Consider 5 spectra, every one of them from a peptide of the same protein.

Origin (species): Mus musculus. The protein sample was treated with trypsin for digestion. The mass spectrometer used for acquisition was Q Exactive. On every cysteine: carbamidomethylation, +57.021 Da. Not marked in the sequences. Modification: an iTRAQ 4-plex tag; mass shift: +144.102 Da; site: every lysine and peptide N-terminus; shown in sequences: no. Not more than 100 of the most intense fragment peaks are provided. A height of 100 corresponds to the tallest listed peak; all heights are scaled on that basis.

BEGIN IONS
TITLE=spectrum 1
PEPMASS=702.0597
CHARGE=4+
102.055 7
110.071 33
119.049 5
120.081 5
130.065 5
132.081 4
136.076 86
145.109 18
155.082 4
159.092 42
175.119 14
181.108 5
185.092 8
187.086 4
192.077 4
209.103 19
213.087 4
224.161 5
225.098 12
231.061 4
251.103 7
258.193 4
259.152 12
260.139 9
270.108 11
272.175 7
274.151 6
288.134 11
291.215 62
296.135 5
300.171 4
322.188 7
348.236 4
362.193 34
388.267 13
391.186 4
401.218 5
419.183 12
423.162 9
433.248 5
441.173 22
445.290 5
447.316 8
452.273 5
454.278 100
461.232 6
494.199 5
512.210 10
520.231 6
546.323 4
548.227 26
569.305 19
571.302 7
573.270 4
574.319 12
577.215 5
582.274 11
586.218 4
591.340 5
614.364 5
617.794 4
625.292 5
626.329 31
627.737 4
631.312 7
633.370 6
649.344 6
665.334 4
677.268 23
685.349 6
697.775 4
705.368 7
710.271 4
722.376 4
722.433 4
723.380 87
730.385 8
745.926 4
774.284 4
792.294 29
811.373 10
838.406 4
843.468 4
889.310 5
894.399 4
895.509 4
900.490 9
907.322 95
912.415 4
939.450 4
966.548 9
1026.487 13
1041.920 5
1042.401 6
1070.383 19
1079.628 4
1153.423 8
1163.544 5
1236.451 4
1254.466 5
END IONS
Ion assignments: 102.055 (imm. E), 110.071 (imm. H), 136.076 (imm. Y), 145.109 (tag ion), 155.082 (PG internal), 159.092 (imm. W), 181.108 (AH-28 internal), 185.092 (DP-28 internal), 209.103 (AH internal), 213.087 (DP internal), 225.098 (HS internal), 231.061 (DD internal), 259.152 (b_1), 260.139 (TW-28 internal), 270.108 (DPG internal), 272.175 (WL-28 internal), 288.134 (TW internal), 291.215 (y_1), 296.135 (AHS internal), 300.171 (WL internal), 322.188 (LAH internal), 362.193 (y_5^2+), 391.186 (a_2), 401.218 (TWL internal), 419.183 (b_2), 441.173 (HSTD internal), 454.278 (y_2), 520.231 (a_3), 548.227 (b_3), 569.305 (y_3), 573.270 (y_9-18^2+), 582.274 (y_9^2+), 617.794 (y_10^2+), 626.329 (y_4), 665.334 (y_11-18^2+), 677.268 (b_4), 705.368 (y_5-18), 723.380 (y_5), 774.284 (b_5-18), 792.294 (b_5), 838.406 (y_6), 889.310 (b_6-18), 907.322 (b_6), 939.450 (y_7), 1026.487 (y_8), 1041.920 (b_16^2+), 1070.383 (b_7), 1153.423 (b_8-18), 1163.544 (y_9), 1254.466 (b_9-18)
Peptide call: NCEEDDYTTWLAHSTDPGDYK (prob. 99%)

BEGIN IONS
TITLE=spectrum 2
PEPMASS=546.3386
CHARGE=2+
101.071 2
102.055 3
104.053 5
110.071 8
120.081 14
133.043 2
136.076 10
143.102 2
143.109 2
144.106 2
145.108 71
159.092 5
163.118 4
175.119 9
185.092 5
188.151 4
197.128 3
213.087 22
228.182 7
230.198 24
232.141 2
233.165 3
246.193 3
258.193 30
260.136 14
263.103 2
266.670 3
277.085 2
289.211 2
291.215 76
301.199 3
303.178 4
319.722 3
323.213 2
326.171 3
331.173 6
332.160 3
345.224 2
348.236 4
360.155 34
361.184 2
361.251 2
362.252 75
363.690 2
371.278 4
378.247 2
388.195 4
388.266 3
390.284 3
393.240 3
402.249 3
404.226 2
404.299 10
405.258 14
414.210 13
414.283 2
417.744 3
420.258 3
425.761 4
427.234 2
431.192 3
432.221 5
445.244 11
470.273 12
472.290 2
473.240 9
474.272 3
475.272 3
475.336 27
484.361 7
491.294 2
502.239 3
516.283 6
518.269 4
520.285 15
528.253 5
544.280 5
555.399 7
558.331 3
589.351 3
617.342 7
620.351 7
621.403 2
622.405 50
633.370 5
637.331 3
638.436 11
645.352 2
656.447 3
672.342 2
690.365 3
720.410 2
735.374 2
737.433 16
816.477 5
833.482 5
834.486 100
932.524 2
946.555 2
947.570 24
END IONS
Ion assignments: 120.081 (imm. F), 145.108 (tag ion), 185.092 (PD-28 internal), 213.087 (PD internal), 230.198 (a_1), 258.193 (b_1), 263.103 (DF internal), 291.215 (y_1), 345.224 (y_2-17), 360.155 (PDF internal), 362.252 (y_2), 417.744 (y_6^2+), 470.273 (b_3), 473.240 (PDFI internal), 475.336 (y_3), 544.280 (PDFIA internal), 589.351 (a_4), 617.342 (b_4), 622.405 (y_4), 720.410 (y_5-17), 737.433 (y_5), 816.477 (y_6-18), 834.486 (y_6)
Peptide call: LPDFIAK (prob. 99%)

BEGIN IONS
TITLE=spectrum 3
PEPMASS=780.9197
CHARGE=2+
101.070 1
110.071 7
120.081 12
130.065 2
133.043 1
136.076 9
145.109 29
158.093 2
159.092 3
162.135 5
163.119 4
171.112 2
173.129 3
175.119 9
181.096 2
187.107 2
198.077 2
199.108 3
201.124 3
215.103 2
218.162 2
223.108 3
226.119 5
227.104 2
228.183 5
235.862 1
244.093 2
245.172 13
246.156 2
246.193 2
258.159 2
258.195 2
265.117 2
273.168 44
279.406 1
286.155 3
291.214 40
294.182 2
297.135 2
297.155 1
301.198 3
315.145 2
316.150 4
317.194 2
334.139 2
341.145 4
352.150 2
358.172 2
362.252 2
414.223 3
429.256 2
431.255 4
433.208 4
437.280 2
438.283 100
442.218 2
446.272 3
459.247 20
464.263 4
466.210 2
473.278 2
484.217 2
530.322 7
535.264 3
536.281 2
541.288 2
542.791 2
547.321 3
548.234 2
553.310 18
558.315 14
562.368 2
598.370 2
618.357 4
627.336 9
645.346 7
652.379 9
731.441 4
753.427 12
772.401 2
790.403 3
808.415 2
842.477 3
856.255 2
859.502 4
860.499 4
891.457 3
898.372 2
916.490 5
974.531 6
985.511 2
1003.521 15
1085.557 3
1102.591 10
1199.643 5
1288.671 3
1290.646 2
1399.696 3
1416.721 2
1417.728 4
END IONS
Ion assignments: 101.070 (imm. Q), 120.081 (imm. F), 136.076 (imm. Y), 145.109 (tag ion), 159.092 (imm. W), 173.129 (TV-28 internal), 187.107 (VS internal), 201.124 (TV internal), 215.103 (VD internal), 245.172 (a_1), 258.159 (WV-28 internal), 265.117 (YT internal), 273.168 (b_1), 286.155 (WV internal), 291.214 (y_1), 316.150 (TVD internal), 334.139 (SYT-18 internal), 352.150 (SYT internal), 431.255 (a_2), 438.283 (y_2), 442.218 (b_2-17), 459.247 (b_2), 530.322 (a_3), 536.281 (y_3-17), 541.288 (b_3-17), 542.791 (y_8-18^2+), 553.310 (y_3), 558.315 (b_3), 627.336 (b_4-18), 645.346 (b_4), 652.379 (y_4), 753.427 (y_5), 772.401 (p-17^2+), 790.403 (b_5-18), 808.415 (b_5), 916.490 (y_6), 985.511 (y_7-18), 1003.521 (y_7), 1085.557 (y_8-17), 1102.591 (y_8), 1288.671 (y_9)
Peptide call: QWVSYTVDFK (prob. 99%)

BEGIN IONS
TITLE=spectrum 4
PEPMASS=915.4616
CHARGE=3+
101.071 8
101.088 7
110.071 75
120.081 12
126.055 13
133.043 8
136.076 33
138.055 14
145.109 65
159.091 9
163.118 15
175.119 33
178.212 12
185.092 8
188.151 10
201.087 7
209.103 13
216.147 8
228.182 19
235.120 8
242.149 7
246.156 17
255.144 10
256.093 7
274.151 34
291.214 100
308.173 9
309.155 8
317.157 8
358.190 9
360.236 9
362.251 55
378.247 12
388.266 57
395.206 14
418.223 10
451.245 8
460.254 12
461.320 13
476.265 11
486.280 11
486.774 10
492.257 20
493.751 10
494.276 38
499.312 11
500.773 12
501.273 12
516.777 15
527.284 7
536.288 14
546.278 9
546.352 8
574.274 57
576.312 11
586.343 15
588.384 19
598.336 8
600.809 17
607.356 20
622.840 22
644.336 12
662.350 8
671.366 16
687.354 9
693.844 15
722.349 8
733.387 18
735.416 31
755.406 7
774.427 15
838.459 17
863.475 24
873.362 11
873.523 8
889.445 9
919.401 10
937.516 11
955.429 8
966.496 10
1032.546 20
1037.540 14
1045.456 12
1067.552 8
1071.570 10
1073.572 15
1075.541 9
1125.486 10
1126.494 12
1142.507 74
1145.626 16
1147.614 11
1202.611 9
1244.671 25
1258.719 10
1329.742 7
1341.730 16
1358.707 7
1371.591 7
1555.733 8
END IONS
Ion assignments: 101.071 (imm. Q), 110.071 (imm. H), 136.076 (imm. Y), 145.109 (tag ion), 291.214 (y_1), 308.173 (b_1), 362.251 (y_2), 395.206 (b_2), 476.265 (b_3-18), 492.257 (b_7-17^2+), 494.276 (b_3), 499.312 (y_3), 500.773 (b_7^2+), 501.273 (b_7^2+ iso1), 527.284 (b_8-18^2+), 536.288 (b_8^2+), 586.343 (y_4), 600.809 (b_9^2+), 607.356 (b_4), 693.844 (b_11^2+), 722.349 (b_12^2+), 735.416 (b_5), 774.427 (y_6), 863.475 (b_6), 889.445 (y_7), 1071.570 (b_8), 1073.572 (y_9), 1202.611 (y_10), 1358.707 (y_12)
Peptide call: YSVLQQHAEADGVEALDSTSHAK (prob. 99%)

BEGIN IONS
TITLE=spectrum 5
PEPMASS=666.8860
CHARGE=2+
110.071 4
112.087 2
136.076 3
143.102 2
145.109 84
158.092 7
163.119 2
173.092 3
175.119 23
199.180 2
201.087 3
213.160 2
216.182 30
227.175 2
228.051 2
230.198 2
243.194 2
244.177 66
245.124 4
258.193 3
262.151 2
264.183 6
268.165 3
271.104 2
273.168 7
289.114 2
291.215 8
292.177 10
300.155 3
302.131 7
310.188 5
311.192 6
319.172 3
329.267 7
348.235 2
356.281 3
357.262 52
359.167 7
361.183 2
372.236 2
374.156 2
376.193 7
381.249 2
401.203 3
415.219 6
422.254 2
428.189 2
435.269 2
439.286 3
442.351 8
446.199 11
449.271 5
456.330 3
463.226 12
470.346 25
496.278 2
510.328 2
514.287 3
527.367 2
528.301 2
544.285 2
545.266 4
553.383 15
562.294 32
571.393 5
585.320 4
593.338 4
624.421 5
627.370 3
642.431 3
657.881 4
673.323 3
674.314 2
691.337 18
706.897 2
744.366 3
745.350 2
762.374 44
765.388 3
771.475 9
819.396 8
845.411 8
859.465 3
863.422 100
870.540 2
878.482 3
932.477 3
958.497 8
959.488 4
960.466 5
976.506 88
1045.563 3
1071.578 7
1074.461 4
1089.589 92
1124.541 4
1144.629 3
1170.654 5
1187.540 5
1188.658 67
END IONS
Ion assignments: 112.087 (imm. R-17), 145.109 (tag ion), 158.092 (y_1-17), 173.092 (TA internal), 175.119 (y_1), 199.180 (IL-28 internal), 201.087 (AE internal), 216.182 (a_1), 227.175 (IL internal), 244.177 (b_1), 245.124 (y_2-17), 262.151 (y_2), 289.114 (SGGS internal), 300.155 (AEV internal), 319.172 (y_3), 329.267 (a_2), 357.262 (b_2), 359.167 (y_4-17), 376.193 (y_4), 401.203 (TAEV internal), 415.219 (LTAE internal), 442.351 (a_3), 446.199 (y_5-17), 463.226 (y_5), 470.346 (b_3), 544.285 (y_6-18), 545.266 (y_6-17), 553.383 (b_4-18), 562.294 (y_6), 571.393 (b_4), 624.421 (b_5-18), 642.431 (b_5), 657.881 (p-18^2+), 673.323 (y_7-18), 674.314 (y_7-17), 691.337 (y_7), 744.366 (y_8-18), 745.350 (y_8-17), 762.374 (y_8), 771.475 (b_6), 845.411 (y_9-18), 863.422 (y_9), 870.540 (b_7), 958.497 (y_10-18), 959.488 (y_10-17), 976.506 (y_10), 1071.578 (y_11-18), 1089.589 (y_11)
Peptide call: VILTAEVSGGSR (prob. 99%)

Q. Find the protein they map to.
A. Sortilin (Sort1, Q6PHU5).

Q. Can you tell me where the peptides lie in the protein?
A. LPDFIAK (87-93), VILTAEVSGGSR (180-191), QWVSYTVDFK (594-603), NCEEDDYTTWLAHSTDPGDYK (609-629), YSVLQQHAEADGVEALDSTSHAK (790-812).

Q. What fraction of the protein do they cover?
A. Sequence coverage is 9% (73 of 825 residues).